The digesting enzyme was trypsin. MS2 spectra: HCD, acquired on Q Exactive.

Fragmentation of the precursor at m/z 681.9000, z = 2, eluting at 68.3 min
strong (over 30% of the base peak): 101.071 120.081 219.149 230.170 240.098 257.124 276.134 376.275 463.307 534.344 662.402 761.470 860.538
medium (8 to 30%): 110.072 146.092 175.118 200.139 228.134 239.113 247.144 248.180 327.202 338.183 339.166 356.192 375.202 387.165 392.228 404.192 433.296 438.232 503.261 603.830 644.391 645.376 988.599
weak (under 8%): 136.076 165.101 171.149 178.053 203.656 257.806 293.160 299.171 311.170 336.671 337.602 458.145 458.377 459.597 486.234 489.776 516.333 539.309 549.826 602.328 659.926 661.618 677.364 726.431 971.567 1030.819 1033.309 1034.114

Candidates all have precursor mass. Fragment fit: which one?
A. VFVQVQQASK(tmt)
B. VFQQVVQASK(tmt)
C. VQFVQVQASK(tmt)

VFQQVVQASK(tmt), option B. Matched b and y ions: 5 for A, 11 for B and 9 for C.

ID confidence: very high
Labelled peaks: 101.071 [immonium Q], 120.081 [immonium F], 200.139 [internal QV-CO], 219.149 [a2], 228.134 [internal QV], 230.170 [tag ion], 247.144 [b2], 257.124 [internal QQ], 276.134 [internal FQ], 299.171 [internal VQA], 327.202 [internal QVV], 356.192 [internal QQV], 375.202 [b3], 376.275 [y1], 404.192 [internal FQQ], 463.307 [y2], 486.234 [b4-NH3], 503.261 [b4], 516.333 [y3-H2O], 534.344 [y3], 549.826 [y8-H2O^2+], 602.328 [b5], 644.391 [y4-H2O], 645.376 [y4-NH3], 662.402 [y4], 761.470 [y5], 860.538 [y6], 971.567 [y7-NH3], 988.599 [y7]